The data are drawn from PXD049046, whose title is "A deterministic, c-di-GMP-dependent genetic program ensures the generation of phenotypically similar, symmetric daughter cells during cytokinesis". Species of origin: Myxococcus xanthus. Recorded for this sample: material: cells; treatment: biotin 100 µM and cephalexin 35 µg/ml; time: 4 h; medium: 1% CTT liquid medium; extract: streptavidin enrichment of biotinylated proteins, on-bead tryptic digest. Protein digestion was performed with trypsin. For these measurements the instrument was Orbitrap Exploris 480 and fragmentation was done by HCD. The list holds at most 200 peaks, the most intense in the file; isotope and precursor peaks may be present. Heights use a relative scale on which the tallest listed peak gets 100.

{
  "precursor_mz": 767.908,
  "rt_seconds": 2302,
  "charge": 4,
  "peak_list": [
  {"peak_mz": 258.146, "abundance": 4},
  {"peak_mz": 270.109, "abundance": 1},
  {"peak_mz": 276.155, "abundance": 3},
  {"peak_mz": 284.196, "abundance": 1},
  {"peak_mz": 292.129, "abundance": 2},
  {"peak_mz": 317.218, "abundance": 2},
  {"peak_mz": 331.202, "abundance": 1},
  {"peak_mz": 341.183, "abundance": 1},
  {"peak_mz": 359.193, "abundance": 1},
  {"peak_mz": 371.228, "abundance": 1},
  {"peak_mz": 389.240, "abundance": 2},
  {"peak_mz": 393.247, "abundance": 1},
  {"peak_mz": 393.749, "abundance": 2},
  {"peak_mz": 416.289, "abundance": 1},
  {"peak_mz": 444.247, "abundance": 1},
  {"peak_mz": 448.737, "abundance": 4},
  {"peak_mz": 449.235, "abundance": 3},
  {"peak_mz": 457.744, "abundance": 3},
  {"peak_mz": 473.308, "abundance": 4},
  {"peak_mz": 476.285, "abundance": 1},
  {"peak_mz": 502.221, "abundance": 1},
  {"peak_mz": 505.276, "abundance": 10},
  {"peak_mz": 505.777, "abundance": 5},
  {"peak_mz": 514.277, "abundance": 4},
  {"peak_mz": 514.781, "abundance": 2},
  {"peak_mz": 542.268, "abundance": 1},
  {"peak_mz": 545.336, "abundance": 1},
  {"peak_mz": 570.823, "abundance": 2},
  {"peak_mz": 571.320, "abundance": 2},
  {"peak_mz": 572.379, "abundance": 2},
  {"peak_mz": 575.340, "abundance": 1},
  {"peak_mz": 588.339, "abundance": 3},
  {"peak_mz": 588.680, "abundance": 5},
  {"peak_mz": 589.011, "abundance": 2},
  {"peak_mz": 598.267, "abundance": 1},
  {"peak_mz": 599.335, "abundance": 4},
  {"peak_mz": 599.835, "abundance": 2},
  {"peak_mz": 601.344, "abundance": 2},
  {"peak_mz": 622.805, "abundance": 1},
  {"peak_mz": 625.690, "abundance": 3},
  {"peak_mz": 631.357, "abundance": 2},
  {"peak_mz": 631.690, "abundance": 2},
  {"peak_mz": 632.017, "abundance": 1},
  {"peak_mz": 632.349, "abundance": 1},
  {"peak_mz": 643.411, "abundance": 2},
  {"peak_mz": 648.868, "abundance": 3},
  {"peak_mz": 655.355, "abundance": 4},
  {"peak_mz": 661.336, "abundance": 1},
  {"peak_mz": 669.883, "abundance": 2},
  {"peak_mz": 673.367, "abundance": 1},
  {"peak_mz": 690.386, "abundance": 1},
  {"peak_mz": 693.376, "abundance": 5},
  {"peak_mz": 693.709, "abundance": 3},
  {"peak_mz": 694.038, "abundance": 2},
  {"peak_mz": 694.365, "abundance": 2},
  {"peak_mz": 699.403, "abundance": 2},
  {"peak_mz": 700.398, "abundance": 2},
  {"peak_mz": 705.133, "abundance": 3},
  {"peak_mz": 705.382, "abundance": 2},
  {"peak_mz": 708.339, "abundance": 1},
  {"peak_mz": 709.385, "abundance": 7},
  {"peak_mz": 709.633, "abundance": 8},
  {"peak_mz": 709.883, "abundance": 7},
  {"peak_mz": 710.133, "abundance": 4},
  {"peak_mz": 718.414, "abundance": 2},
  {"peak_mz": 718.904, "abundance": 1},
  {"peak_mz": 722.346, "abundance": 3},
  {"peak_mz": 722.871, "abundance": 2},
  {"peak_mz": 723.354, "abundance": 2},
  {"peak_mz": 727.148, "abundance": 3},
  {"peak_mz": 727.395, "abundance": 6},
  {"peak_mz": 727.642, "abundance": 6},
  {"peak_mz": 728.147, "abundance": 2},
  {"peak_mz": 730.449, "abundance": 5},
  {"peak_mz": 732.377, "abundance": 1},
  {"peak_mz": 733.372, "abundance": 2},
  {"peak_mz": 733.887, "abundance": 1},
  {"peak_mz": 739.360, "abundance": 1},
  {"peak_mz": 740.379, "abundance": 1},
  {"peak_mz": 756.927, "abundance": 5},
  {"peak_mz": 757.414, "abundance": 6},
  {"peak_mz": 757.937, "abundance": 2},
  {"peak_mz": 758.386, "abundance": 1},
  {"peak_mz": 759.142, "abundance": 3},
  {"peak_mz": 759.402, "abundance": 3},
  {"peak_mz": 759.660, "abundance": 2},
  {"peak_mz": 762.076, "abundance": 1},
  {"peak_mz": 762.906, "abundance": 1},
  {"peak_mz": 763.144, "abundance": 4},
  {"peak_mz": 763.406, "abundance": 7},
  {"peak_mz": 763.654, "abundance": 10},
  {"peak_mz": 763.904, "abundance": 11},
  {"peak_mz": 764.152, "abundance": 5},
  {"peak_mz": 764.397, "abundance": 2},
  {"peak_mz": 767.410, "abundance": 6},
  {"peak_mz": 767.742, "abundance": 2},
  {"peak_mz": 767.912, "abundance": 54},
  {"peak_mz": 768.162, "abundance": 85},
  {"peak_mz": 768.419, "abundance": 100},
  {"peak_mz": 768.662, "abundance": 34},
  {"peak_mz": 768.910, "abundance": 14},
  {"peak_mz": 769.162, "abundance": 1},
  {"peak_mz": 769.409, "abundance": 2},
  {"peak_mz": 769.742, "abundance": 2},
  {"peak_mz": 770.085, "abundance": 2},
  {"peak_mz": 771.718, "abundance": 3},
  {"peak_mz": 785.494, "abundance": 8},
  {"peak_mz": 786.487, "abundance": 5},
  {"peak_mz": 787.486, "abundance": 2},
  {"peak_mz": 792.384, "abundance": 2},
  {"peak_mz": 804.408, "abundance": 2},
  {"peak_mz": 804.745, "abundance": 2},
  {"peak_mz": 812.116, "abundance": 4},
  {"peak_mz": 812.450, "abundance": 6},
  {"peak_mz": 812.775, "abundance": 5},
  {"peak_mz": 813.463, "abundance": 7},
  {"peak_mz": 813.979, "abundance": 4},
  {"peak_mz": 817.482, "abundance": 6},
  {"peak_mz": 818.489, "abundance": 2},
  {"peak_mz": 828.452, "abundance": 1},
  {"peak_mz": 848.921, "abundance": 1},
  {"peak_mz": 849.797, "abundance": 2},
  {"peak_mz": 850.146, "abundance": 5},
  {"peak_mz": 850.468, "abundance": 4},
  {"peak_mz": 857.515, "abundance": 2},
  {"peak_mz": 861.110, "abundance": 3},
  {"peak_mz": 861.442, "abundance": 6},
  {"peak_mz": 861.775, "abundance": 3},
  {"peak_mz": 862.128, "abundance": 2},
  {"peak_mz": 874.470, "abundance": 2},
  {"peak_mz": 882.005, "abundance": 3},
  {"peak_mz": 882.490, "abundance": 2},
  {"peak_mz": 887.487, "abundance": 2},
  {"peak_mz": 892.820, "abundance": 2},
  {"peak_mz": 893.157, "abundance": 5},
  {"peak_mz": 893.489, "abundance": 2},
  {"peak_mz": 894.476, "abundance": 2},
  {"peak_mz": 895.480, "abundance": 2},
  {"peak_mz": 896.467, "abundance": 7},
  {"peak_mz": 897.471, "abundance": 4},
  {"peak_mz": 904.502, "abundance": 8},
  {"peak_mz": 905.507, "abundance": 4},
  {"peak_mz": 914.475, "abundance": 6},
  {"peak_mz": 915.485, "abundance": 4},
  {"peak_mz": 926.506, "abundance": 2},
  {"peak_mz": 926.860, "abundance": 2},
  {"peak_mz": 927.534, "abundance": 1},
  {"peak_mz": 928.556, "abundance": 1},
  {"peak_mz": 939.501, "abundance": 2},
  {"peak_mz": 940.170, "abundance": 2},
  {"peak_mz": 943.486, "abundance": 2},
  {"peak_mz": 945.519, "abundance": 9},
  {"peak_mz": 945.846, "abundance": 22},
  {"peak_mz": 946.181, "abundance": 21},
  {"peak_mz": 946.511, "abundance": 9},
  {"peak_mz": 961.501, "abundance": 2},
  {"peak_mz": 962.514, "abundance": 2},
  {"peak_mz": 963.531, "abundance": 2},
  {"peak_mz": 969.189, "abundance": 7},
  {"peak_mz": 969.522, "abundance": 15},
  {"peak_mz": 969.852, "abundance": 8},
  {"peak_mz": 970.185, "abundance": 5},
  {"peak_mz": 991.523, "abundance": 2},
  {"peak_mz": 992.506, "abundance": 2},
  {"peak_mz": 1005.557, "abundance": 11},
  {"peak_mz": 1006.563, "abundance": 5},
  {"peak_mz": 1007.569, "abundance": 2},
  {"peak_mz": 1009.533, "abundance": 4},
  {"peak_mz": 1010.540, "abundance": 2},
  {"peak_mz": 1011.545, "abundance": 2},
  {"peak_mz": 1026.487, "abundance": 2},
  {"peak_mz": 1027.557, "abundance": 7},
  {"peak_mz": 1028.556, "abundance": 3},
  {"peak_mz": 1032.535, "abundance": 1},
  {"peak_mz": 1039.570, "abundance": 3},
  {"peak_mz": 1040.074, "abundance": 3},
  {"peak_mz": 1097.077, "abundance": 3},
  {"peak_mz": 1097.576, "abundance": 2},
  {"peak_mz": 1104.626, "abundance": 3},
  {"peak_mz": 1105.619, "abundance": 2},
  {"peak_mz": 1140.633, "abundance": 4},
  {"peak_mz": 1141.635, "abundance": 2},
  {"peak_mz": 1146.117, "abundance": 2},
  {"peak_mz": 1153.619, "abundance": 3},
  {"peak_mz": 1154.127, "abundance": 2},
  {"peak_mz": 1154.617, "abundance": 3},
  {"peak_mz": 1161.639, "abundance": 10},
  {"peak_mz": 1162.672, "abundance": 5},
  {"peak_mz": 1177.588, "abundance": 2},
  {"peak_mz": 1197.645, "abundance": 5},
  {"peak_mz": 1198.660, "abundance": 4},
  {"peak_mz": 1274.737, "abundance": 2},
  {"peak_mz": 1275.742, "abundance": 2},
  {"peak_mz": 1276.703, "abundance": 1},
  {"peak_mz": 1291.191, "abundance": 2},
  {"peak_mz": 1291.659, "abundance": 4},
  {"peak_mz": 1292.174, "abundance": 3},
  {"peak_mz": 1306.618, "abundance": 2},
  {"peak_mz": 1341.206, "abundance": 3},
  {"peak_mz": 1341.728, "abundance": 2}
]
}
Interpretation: YAGTEIKLDGEEHLILREEDVLGVIEK
Conf.: confident
Chemical formula: C136H222N34O46
Calculated monoisotopic mass: 3067.6077 Da
Intensity explained: 55%
Neutral mass: 3067.603 Da
Ion assignments: 258.146 (y2-H2O+), 276.155 (y2+), 292.129 (b3+), 371.228 (y3-H2O+), 389.240 (y3+), 545.336 (y5+), 588.339 (y15+++), 631.357 (y16+++), 631.690 (y16+++ M+1), 693.376 (y18+++), 693.709 (y18+++ M+1), 694.038 (y18+++ M+2), 709.385 (y25++++), 709.633 (y25++++ M+1), 709.883 (y25++++ M+2), 710.133 (y25++++ M+3), 722.346 (b13++), 727.148 (y26++++), 727.395 (y26++++ M+1), 727.642 (y26++++ M+2), 756.927 (y13++), 763.406 (b7+), 763.654 (p-NH3++++), 763.904 (p-NH3++++ M+1), 764.152 (p-NH3++++ M+2), 764.397 (p-NH3++++ M+3), 767.912 (p++++), 768.162 (p++++ M+1), 768.419 (p++++ M+2), 804.408 (b21+++), 804.745 (b21+++ M+1), 812.116 (y21+++), 812.450 (y21+++ M+1), 813.463 (y14++), 849.797 (y22+++), 861.110 (b23+++), 861.442 (b23+++ M+1), 861.775 (b23+++ M+2), 882.005 (y15++), 892.820 (y23+++), 893.157 (y23+++ M+1), 893.489 (y23+++ M+2), 926.506 (y24+++), 945.519 (y25+++), 945.846 (y25+++ M+1), 946.181 (y25+++ M+2), 946.511 (y25+++ M+3), 961.501 (b17-NH3++), 969.189 (y26+++), 969.522 (y26+++ M+1), 969.852 (y26+++ M+2), 970.185 (y26+++ M+3), 991.523 (b9+), 1039.570 (y18++), 1040.074 (y18++ M+1), 1097.077 (y19++), 1097.576 (y19++ M+1), 1153.619 (y20++), 1154.127 (y20++ M+1), 1177.588 (b11+), 1306.618 (b12+)
Probable second peptide in the scan: HGIYALTGTIIGVTSSSAVGVAVK (3+), giving 317.218 (y3+), 416.289 (y4+), 473.308 (y5+), 572.379 (y6+), 643.411 (y7+), 655.355 (b6+), 730.449 (y8+), 817.482 (y9+), 914.475 (b9+), 1005.557 (y11+), 1027.557 (b10+), 1104.626 (y12+), 1274.737 (y14+)